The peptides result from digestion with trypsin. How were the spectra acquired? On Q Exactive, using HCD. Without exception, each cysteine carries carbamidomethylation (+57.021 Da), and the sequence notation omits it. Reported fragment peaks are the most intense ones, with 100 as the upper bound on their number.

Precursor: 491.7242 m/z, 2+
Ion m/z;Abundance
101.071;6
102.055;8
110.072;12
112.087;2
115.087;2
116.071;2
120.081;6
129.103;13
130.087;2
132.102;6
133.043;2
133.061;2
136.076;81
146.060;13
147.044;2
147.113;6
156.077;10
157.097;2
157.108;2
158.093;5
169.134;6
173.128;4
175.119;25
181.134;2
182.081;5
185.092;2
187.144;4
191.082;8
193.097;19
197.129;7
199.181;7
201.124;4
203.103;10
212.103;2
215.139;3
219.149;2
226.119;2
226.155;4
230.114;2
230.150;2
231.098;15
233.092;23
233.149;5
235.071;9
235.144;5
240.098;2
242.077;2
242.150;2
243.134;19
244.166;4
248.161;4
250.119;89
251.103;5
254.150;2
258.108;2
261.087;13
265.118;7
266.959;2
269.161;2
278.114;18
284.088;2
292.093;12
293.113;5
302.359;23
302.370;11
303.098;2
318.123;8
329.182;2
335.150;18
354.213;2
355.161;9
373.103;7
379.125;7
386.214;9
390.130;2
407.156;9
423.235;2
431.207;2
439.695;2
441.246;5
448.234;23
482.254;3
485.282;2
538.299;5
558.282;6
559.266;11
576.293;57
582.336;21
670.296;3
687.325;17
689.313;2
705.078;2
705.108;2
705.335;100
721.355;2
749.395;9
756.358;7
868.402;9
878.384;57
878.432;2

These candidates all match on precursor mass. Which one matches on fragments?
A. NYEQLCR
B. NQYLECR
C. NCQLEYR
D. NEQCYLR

Answer: A (NYEQLCR).

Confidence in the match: 0.99
Peaks accounted for: y1+ +R 175.12 | y2+ +C 335.15 | y3+ +L 448.23 | y4+ +Q 576.29 | y5+ +E 705.34 | y6+ +Y 868.40 | b2+ +NY 278.11 | b3+ +E 407.16 | y1-H2O+ 157.11 | y1-NH3+ 158.09 | y2-NH3+ 318.12 | y3-NH3+ 431.21 | y4-H2O+ 558.28 | y4-NH3+ 559.27 | y5-H2O+ 687.33 | b2-NH3+ 261.09 | b3-NH3+ 390.13 | a2+ 250.12 | EQ-CO internal 230.11 | EQ-H2O internal 240.10 | QL internal 242.15 | EQ internal 258.11 | YE-CO internal 265.12 | YE internal 293.11 | imm. Q 101.07 | imm. E 102.06 | imm. R-NH3 112.09 | imm. C(cam) 133.04 | imm. Y 136.08